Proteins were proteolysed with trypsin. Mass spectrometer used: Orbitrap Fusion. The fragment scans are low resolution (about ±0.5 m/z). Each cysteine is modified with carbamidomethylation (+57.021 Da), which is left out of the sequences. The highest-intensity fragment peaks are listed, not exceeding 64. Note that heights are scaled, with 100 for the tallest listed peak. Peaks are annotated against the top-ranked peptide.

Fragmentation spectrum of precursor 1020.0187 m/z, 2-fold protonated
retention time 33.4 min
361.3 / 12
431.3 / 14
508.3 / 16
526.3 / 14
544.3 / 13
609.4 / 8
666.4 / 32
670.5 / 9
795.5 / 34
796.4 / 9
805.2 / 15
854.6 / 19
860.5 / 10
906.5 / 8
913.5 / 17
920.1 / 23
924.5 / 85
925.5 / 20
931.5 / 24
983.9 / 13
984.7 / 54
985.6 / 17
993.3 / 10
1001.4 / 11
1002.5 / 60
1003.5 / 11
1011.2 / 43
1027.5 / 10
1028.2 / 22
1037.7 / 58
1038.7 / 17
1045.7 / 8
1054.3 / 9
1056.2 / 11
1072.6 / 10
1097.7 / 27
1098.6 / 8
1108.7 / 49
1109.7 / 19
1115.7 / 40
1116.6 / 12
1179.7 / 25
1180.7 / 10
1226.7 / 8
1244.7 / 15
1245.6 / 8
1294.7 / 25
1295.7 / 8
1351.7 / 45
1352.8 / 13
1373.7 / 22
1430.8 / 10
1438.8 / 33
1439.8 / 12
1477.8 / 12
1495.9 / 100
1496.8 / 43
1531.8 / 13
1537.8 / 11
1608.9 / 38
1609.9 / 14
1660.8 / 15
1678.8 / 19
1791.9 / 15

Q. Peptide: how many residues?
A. 20 residues.

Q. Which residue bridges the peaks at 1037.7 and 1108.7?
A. The residue matching the gap of 71.0 is alanine (A), residue mass 71.0.

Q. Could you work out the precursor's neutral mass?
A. By the relation M = (m/z − 1.00728) × 2, M is 2038.023 Da.

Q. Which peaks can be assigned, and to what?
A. 361.3 y3, 431.3 b4, 508.3 y4, 526.3 b5-H2O, 544.3 b5, 609.4 y5, 666.4 y6, 670.5 b7-H2O, 795.5 y7, 796.4 y7 M+1, 805.2 y16 2+, 854.6 y17 2+, 860.5 b9, 906.5 y8-H2O, 913.5 b10-H2O, 920.1 y18 2+, 924.5 y8, 925.5 y8 M+1, 931.5 b10, 1002.5 b11, 1003.5 b11 M+1, 1011.2 precursor-H2O 2+, 1037.7 y9, 1038.7 y9 M+1, 1097.7 b12-H2O, 1108.7 y10, 1109.7 y10 M+1, 1115.7 b12, 1116.6 b12 M+1, 1179.7 y11, 1180.7 y11 M+1, 1226.7 b13-H2O, 1244.7 b13, 1245.6 b13 M+1, 1294.7 y12, 1295.7 y12 M+1, 1351.7 y13, 1352.8 y13 M+1, 1373.7 b14, 1430.8 b15, 1438.8 y14, 1439.8 y14 M+1, 1477.8 y15-H2O, 1495.9 y15, 1496.8 y15 M+1, 1531.8 b16, 1608.9 y16, 1609.9 y16 M+1, 1660.8 b17-H2O, 1678.8 b17, 1791.9 b18

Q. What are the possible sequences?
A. TVMVIGSGDAAIEEGTFLTK, 0.99

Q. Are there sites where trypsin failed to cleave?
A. There are none.